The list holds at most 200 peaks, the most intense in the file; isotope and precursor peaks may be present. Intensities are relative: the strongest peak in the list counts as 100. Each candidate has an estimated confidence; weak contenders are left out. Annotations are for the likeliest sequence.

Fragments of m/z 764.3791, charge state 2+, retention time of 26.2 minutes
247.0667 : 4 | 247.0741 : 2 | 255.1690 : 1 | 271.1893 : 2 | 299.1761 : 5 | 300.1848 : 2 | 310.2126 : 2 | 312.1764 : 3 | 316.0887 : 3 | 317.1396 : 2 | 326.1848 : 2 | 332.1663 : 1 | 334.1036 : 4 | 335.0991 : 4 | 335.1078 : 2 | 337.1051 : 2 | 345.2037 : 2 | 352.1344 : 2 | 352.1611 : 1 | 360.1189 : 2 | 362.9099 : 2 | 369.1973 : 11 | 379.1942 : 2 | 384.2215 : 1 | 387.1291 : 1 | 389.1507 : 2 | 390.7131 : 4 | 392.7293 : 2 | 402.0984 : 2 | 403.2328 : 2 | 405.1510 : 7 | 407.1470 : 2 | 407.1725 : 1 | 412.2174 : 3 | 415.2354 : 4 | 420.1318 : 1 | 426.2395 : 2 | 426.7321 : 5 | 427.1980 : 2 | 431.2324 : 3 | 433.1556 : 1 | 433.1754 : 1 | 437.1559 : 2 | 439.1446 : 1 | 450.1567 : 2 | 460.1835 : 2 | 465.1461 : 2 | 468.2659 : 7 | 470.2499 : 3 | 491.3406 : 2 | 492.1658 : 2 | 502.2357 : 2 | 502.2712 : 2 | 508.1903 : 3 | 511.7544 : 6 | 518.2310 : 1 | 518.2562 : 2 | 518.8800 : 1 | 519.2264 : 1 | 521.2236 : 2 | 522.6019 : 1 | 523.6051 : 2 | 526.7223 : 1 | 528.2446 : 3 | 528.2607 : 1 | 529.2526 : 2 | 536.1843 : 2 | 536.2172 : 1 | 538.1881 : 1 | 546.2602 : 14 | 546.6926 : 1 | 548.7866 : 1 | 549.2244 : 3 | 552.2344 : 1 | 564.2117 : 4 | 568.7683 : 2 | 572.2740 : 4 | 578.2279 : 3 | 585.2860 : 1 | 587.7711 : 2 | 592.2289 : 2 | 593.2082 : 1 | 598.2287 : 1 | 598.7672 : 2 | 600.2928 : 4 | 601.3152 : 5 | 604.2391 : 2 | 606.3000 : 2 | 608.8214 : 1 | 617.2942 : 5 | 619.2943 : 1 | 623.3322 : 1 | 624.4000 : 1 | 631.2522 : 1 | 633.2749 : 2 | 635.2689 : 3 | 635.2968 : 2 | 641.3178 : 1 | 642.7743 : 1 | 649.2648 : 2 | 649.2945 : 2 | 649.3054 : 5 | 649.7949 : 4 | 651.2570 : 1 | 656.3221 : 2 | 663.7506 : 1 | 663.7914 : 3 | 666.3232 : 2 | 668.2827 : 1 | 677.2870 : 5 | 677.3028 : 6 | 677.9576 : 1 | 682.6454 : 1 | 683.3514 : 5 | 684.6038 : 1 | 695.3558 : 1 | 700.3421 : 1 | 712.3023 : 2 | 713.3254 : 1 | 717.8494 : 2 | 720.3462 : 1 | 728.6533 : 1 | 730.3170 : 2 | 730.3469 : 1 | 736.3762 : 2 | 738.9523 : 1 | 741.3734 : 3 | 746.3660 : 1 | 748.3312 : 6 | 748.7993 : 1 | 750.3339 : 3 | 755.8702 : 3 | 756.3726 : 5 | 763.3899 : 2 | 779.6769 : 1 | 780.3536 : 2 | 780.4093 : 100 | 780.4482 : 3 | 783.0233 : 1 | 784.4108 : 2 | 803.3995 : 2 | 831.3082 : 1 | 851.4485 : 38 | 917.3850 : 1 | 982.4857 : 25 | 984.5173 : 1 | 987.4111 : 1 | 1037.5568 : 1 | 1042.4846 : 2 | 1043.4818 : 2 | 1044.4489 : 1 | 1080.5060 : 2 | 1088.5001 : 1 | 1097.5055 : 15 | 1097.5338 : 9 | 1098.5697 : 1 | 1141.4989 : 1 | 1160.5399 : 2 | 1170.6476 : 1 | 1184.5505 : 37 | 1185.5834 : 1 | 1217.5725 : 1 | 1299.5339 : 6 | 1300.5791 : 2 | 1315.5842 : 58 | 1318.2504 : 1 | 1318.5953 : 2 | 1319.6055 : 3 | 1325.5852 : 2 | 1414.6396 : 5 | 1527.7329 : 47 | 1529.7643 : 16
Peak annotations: 247.0741 internal-DM, 312.1764 y2, 326.1848 b3-H2O, 334.1036 internal-MSD, 335.1078 internal-MSD iso1, 369.1973 y3, 390.7131 y7++, 403.2328 a4, 412.2174 internal-PNTV, 431.2324 b4, 433.1754 internal-VMSD, 465.1461 internal-MSDM, 468.2659 y4, 528.2446 b5-H2O, 546.2602 b5, 606.3000 internal-PNTVGH, 649.2945 y12-H2O++, 649.3054 a6, 649.7949 y12-NH3++, 666.3232 y6-NH3, 677.3028 b6, 683.3514 y6, 730.3170 b7-H2O, 748.3312 b7, 755.8702 parent-NH3++, 756.3726 parent-NH3++ iso1, 780.4093 y7, 851.4485 y8, 982.4857 y9, 1042.4846 b10-H2O, 1043.4818 b10-H2O iso1, 1080.5060 y10-NH3, 1097.5055 y10, 1184.5505 y11, 1315.5842 y12, 1414.6396 y13, 1527.7329 parent
Proposed sequence: LVMSDMAPNTVGHR
Chance of being right: 0.90
Close rivals: n/a
Mods: none | Chemical formula: C63H106N20O20S2 | Mass error: +6.7 ppm | Matched intensity: 60% | Protein: Ribosomal RNA large subunit methyltransferase E (rlmE, Q9A7V4) | Location: 136-149 | Stretches of unproven order: N9-T10, H13-R14

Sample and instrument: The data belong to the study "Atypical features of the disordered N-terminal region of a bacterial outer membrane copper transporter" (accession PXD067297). The biological material was derived from Caulobacter vibrioides NA1000. Sample details: strain: NA1000; medium: PYE. The proteins were cleaved with trypsin. Data acquired on timsTOF Pro.